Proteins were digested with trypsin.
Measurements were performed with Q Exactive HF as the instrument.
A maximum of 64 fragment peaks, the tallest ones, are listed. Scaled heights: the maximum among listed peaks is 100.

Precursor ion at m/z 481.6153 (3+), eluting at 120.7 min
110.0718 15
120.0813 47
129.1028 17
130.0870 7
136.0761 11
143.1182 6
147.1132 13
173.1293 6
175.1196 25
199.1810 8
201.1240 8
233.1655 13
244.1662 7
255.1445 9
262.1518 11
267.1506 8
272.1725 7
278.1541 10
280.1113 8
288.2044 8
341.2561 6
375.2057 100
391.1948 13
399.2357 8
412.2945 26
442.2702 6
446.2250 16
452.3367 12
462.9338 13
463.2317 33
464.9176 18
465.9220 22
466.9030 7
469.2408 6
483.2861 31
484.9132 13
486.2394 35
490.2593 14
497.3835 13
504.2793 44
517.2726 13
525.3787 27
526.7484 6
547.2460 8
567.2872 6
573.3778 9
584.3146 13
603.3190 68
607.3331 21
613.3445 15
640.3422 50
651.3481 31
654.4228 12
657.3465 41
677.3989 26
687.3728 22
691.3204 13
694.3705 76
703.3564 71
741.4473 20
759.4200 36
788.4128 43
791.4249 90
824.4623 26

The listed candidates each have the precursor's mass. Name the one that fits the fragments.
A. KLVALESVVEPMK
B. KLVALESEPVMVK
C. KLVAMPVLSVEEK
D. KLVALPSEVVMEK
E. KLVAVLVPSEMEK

Answer: A
b and y ions with a match: 9 for A, 6 for B, 4 for C, 4 for D and 3 for E.

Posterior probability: 99%
Annotated peaks:
ion	m/z
y1-H2O	129.1028
y1-NH3	130.0870
y1	147.1132
y2	278.1541
b3	341.2561
y3	375.2057
b4	412.2945
y4-H2O	486.2394
a5	497.3835
b5	525.3787
y5	603.3190
b6	654.4228
b7	741.4473